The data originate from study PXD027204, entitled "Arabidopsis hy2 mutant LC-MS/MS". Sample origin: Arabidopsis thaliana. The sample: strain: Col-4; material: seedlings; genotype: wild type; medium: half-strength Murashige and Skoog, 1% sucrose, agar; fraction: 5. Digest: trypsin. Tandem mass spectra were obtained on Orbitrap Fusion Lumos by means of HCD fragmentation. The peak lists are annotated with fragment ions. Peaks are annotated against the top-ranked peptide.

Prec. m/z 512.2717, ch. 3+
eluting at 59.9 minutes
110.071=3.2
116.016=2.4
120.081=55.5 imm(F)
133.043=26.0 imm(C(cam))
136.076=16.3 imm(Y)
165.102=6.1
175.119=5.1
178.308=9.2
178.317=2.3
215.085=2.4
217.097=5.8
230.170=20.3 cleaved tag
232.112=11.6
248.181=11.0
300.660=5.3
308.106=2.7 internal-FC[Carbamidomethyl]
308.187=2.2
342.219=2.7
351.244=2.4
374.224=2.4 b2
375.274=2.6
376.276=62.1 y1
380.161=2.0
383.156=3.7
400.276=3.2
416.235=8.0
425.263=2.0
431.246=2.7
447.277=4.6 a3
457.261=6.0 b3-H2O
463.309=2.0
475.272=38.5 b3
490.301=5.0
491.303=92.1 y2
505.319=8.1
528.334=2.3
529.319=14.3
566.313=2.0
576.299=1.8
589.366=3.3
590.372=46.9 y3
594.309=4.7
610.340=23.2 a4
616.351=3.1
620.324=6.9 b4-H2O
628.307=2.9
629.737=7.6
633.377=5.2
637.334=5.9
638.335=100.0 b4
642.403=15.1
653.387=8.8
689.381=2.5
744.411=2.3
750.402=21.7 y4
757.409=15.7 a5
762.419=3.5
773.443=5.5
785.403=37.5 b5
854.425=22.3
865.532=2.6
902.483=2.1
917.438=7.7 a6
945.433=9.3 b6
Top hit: [TMT6plex]-SGTYFC[Carbamidomethyl]VDK[TMT6plex] (very strong, 99%)
PTMs: a TMT 6/10/11-plex tag on the N-terminus, carbamidomethylation on C6 and a TMT 6/10/11-plex tag on K9
Molecular formula: C63[13C]8H109N13[15N]2O20S
Cleavages seen: 7 of 8
Protein: Ferredoxin-thioredoxin reductase catalytic chain, chloroplastic (FTRC, Q9SJ89)
Protein's organism: Arabidopsis thaliana
Residues whose order the peaks leave open: S1-G2